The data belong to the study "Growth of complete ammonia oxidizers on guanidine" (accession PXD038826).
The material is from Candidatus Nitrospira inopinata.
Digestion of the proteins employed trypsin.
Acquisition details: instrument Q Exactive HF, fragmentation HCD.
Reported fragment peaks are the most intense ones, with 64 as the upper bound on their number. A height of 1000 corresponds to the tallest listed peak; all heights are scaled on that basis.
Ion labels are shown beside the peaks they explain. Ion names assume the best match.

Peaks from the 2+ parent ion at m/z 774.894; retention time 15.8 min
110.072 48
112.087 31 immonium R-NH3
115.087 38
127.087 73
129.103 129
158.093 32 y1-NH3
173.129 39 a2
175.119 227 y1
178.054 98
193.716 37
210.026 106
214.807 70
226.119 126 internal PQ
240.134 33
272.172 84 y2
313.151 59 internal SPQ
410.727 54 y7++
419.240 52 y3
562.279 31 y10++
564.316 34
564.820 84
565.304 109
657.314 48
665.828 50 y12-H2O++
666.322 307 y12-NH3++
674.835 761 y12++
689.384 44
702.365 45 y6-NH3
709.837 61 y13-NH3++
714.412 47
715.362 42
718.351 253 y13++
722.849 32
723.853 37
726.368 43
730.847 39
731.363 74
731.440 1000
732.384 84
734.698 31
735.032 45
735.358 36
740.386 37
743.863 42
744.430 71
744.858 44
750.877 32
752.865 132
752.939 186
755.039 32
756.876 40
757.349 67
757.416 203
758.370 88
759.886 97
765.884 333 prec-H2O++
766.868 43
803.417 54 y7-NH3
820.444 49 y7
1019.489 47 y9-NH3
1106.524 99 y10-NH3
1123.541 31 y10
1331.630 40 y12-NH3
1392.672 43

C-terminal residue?
Arginine, R.

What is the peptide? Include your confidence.
#1 ISPQSSETGSRFPR | 99%

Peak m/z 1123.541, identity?
What appears at m/z 1123.541 is y10, namely the last 10 residues (SSETGSRFPR), charge 1+.

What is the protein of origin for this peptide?
histidine kinase (NITINOP_1175, A0A0S4KUP7), residues 5 to 18.